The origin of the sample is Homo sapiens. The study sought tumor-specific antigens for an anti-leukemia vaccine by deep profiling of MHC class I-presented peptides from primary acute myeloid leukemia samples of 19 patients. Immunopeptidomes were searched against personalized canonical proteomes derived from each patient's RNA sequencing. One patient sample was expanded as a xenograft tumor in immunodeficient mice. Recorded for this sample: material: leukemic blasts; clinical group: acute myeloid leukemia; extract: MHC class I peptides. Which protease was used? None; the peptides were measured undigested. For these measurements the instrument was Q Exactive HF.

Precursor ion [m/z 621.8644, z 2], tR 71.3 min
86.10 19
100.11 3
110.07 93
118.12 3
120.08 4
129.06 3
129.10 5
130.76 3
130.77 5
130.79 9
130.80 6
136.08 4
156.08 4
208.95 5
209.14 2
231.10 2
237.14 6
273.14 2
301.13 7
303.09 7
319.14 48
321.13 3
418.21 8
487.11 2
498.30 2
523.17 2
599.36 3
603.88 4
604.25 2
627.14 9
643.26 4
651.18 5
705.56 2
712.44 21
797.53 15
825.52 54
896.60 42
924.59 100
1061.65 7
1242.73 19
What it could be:
1. RVIETLIVHY | 0.99
Molecular formula: C58H95N15O15 | Calculated monoisotopic mass: 1241.7132 Da | Precursor error: +0.8 ppm | Backbone bonds with an ion: 6 of 9 | From protein: Rho GTPase-activating protein 45 (ARHGAP45, Q92619) | Order not shown by the fragments: R1-E4
Assigned peaks: 86.10 -> imm(L/I), 110.07 -> imm(H), 136.08 -> imm(Y), 209.14 -> int. VH-CO, 231.10 -> int. ET, 237.14 -> int. VH, 301.13 -> y2-H2O, 319.14 -> y2, 418.21 -> y3, 498.30 -> b4, 599.36 -> b5, 712.44 -> b6, 797.53 -> a7, 825.52 -> b7, 896.60 -> a8, 924.59 -> b8, 1061.65 -> b9, 1242.73 -> prec